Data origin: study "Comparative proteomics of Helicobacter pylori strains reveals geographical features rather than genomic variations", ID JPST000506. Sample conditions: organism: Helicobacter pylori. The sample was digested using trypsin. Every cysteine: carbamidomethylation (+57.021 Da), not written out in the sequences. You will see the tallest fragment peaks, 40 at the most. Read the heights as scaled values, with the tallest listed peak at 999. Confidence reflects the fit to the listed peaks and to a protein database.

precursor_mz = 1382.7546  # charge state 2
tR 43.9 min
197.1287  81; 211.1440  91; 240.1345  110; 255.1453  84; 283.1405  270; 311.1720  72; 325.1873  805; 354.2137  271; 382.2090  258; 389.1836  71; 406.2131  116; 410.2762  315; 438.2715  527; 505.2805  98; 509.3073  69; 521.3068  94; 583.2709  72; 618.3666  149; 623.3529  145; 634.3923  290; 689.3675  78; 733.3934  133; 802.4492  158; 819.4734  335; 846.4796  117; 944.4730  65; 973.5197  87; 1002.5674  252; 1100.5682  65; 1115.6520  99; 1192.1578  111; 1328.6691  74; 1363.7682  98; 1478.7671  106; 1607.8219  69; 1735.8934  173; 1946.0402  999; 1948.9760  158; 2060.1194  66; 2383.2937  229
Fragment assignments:
406.21: y3+ +QMK
505.28: y4+ +V
618.37: y5+ +L
733.39: y6+ +D
846.48: y7+ +I
1002.57: y9+ +GV
1115.65: y10+ +I
1363.77: y12+ +TF
1735.89: y16+
1946.04: y18+ +PI
973.52: y18++
2383.29: y22+
1192.16: y22++
283.14: b3+ +ANP
382.21: b4+ +V
819.47: b8+
389.18: y3-NH3+
689.37: b7-NH3+
802.45: b8-NH3+
255.15: a3+
354.21: a4+
197.13: internal-PV
211.14: internal-PI
311.17: internal-NPV
325.19: internal-PIN
438.27: internal-PINI
521.31: internal-PVPIN
583.27: internal-PIGAED
634.39: internal-PVPINI
Suggested sequence: ANPVPINIPIGAEDTFIGVIDLVQMK
Confidence in the match: 99%
Could also be: nothing close
PTMs: none
Cleavages seen: 12 of 25
From protein: Elongation factor G (fusA, P56002)
Residues: 157-182
Measured neutral mass: 2763.495 Da